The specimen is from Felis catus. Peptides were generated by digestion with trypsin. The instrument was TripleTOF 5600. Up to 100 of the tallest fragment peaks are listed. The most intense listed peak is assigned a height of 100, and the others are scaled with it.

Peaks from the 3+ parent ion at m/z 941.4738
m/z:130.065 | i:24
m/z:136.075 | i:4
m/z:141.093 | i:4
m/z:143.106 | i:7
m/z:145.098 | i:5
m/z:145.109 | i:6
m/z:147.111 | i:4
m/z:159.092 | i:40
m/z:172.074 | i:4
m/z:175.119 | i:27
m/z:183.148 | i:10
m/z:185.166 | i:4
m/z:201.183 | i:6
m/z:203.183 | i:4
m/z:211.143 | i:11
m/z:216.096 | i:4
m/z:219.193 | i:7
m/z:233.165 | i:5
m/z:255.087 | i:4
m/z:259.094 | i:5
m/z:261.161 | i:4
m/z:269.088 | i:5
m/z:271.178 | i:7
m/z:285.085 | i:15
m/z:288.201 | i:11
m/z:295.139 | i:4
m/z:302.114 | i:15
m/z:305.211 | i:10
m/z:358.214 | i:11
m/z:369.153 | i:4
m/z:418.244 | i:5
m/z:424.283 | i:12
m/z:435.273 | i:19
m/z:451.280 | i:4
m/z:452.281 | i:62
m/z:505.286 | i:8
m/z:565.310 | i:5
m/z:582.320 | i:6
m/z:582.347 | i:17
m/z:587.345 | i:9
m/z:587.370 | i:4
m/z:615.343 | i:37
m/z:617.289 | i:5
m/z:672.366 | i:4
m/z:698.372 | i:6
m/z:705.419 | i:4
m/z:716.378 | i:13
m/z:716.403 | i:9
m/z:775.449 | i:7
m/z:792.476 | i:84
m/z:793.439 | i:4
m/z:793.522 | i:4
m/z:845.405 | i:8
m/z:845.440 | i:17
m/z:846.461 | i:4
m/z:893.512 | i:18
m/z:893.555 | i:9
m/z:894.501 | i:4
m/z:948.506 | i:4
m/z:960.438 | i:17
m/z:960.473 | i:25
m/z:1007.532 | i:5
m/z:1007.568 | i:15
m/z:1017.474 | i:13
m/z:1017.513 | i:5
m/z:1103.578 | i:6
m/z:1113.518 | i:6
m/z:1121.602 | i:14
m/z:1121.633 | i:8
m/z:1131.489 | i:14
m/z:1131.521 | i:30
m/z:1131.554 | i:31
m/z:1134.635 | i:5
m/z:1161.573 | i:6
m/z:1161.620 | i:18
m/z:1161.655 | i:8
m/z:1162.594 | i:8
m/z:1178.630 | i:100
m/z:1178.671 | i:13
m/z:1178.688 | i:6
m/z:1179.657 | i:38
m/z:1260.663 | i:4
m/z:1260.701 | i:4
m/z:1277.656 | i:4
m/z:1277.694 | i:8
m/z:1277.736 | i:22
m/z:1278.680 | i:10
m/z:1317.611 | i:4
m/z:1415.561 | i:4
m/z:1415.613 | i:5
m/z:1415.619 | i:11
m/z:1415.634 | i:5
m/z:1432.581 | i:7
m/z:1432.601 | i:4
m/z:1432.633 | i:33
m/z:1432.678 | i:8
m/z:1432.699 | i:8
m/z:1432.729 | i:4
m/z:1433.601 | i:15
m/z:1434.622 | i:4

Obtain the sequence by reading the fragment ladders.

At charge 3+, a precursor m/z of 941.4738 gives a neutral mass of 2821.400 Da.

y series from the C-terminal end, starting value H2O + H+ (19.018):
y1 175.119: +156.101 = R
y2 288.201: +113.082 = L/I
y3 435.273: +147.072 = F
y4 582.347: +147.074 = F
y6 792.476: +210.129 = a gap that fits L/I + P (order open)
y7 893.512: +101.036 = T
y8 1007.568: +114.056 = N
y9 1121.602: +114.034 = N
y10 1178.630: +57.028 = G
y11 1277.694: +99.064 = V
Going from the last y ion to the whole peptide (MH+): 1544.71 = residues left unassigned

Reading the b ions from the N-terminus, with a proton (1.007) as the start:
b1 452.281: +451.274 = F with the terminal +304.21
b2 615.343: +163.062 = Y
b3 716.403: +101.060 = T
b4 845.440: +129.037 = E
b5 960.473: +115.033 = D
b7 1131.521: +171.048 = a gap that fits G + N (order open)
b8 1317.611: +186.090 = W
b9 1432.633: +115.022 = D

Joining the ladders at b 1432.633 and y 1277.694: 113.09 = L/I

Sequence with mass gaps: (itraq8)-FYTED{171.048}WDLVGNNT{210.129}FFLR. L = Leu or Ile.

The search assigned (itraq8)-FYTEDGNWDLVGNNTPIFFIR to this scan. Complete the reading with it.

GN accounts for the 171.048 gap (calc. 171.064).
PI accounts for the 210.129 gap (calc. 210.137).
Total: 2821.402 Da calculated, 2821.400 Da from the precursor.

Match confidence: 99%
Peak identities: 175.12 (y1 +R); 288.20 (y2 +I); 435.27 (y3 +F); 582.35 (y4 +F); 792.48 (y6 +PI); 893.51 (y7 +T); 1007.57 (y8 +N); 1121.60 (y9 +N); 1178.63 (y10 +G); 1277.69 (y11 +V); 846.46 (y14++ +WDL); 452.28 (b1 +(itraq8)-F); 615.34 (b2 +Y); 716.40 (b3 +T); 845.44 (b4 +E); 960.47 (b5 +D); 1017.47 (b6 +G); 1131.52 (b7 +N); 1317.61 (b8 +W); 1432.63 (b9 +D); 271.18 (y2-NH3); 418.24 (y3-NH3); 565.31 (y4-NH3); 775.45 (y6-NH3); 1103.58 (y9-H2O); 1161.62 (y10-NH3); 1260.66 (y11-NH3); 698.37 (b3-H2O); 1113.52 (b7-H2O); 1415.61 (b9-NH3); 424.28 (a1); 587.35 (a2); 183.15 (internal PI-CO); 211.14 (internal PI); 216.10 (internal NT); 233.17 (internal IF-CO); 261.16 (internal IF); 302.11 (internal WD); 358.21 (internal PIF); 136.08 (imm Y); 159.09 (imm W); 305.21 (cleaved tag)